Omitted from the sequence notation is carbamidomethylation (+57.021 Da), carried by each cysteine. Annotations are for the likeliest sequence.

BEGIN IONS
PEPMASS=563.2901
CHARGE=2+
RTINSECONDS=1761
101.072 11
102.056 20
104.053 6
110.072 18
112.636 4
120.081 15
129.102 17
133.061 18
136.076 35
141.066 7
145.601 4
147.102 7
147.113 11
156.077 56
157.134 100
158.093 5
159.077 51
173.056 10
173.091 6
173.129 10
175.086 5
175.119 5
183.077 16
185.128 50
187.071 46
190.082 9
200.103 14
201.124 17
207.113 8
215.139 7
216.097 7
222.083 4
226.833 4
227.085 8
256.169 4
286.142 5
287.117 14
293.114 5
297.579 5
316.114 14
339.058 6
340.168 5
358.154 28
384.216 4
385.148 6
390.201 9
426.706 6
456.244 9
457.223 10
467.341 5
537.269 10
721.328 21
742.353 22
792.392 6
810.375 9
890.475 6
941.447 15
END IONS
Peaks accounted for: imm(Q) at 101.07 | imm(M) at 104.05 | imm(H) at 110.07 | y1 at 156.08 | a2 at 157.13 | b2 at 185.13 | int GDL at 286.14 | y2 at 287.12 | y3 at 358.15 | y8-H2O(2+) at 426.71 | y4 at 457.22 | y7 at 742.35 | y9 at 941.45
ID: AIAQGDLVAMH
Posterior probability: 99%
Alternative assignments: none
Modifications: none; Elemental formula: C48H80N14O15S; Calculated mass: 1124.5648 Da; Precursor error: +0.7 ppm; Share of listed intensity explained: 41%; Backbone bonds with an ion: 6 of 10; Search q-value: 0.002; Neutral mass: 1124.566 Da; Peptide ends: one end was not made by the enzyme

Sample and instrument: Proteolytic enzyme: trypsin. Run on Q Exactive HF, fragmented with HCD.